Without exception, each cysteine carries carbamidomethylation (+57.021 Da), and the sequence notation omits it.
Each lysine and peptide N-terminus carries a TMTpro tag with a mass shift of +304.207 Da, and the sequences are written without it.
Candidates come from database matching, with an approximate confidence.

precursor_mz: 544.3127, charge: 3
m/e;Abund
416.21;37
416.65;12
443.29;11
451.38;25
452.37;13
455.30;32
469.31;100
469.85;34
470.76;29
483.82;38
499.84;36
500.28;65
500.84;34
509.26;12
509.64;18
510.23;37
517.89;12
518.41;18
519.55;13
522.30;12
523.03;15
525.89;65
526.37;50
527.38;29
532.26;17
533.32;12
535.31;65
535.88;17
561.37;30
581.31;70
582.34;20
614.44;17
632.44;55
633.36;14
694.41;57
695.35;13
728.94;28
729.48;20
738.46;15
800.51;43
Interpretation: LTIPAHLAYGDR
Probability correct: 0.99
Other contenders: none close
PTMs: only the fixed ones
Precursor error: -0.0 ppm
Intensity explained: 54%
Cleavages seen: 7 of 11
Protein match: Peptidyl-prolyl cis-trans isomerase (KY5_1440c, A0A291Q4K1)
Protein positions: 91-102
Measured neutral mass: 1629.916 Da
Order not shown by the fragments: L1-I3, Y9-D11
Marked peaks: 510.23: y4+ | 581.31: y5+ | 694.41: y6+ | 416.21: y7++ | 500.28: y9++ | 632.44: b3+ | 729.48: b4+ | 800.51: b5+ | 469.31: b6++ | 525.89: b7++ | 561.37: b8++ | 728.94: b11++ | 614.44: b3-H2O+ | 582.34: y5+ 13C | 633.36: b3+ 13C | 695.35: y6+ 13C

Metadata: Species sampled: Streptomyces formicae. Sample conditions: material: whole-cell biomass; medium: SFM agar; time: 5 days growth. Peptides were produced with trypsin as the protease. Spectra were recorded on Orbitrap Eclipse using CID fragmentation. MS2 resolution: low (0.5 m/z tolerance).